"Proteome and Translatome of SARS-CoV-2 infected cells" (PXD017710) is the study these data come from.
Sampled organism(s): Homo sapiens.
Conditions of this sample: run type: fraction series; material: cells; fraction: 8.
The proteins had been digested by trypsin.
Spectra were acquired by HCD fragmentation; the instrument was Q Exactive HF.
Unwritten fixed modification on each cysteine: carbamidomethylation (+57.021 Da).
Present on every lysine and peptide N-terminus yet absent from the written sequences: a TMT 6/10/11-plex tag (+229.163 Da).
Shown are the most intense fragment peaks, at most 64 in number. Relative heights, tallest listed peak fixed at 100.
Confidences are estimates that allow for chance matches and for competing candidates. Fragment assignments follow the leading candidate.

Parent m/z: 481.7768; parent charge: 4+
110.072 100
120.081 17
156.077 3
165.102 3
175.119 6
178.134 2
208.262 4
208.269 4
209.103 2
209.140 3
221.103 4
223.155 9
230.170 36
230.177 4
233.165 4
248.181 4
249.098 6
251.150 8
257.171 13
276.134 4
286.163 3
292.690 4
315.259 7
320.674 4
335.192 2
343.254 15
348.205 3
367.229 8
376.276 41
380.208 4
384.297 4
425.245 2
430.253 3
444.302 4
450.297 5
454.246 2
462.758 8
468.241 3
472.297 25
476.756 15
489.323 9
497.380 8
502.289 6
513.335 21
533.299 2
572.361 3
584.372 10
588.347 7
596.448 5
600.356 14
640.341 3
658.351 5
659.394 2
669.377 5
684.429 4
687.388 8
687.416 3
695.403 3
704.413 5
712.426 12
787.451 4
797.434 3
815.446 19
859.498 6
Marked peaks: y1 (376.276); y2 (513.335); y2²⁺ (257.171); y3 (584.372); y3²⁺ (292.690); y4 (712.426); y5 (859.498); y5²⁺ (430.253); b1 (343.254); b2 (472.297); b3 (600.356); b4 (687.388); b5 (815.446); b6²⁺ (476.756); b7²⁺ (533.299); y4-NH3 (695.403); y4-NH3²⁺ (348.205); b4-H2O (669.377); b5-H2O (797.434); b6-NH3²⁺ (468.241); a1 (315.259); a2 (444.302); a3 (572.361); a4 (659.394); a5 (787.451); int. AH (209.103); int. HL-CO (223.155); int. HL (251.150); int. FQ (276.134); Imm-H (110.072); Imm-F (120.081); tag ion (230.170)
Best hit: IEQSQHLFQAHK
Reliability: very high, 99%
Elemental formula: C81[13C]8H140N22[15N]2O23; Precursor mass error: +2.5 ppm; Explained intensity: 75%; Cleavages seen: 11 of 11; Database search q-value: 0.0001; Stretches of unproven order: none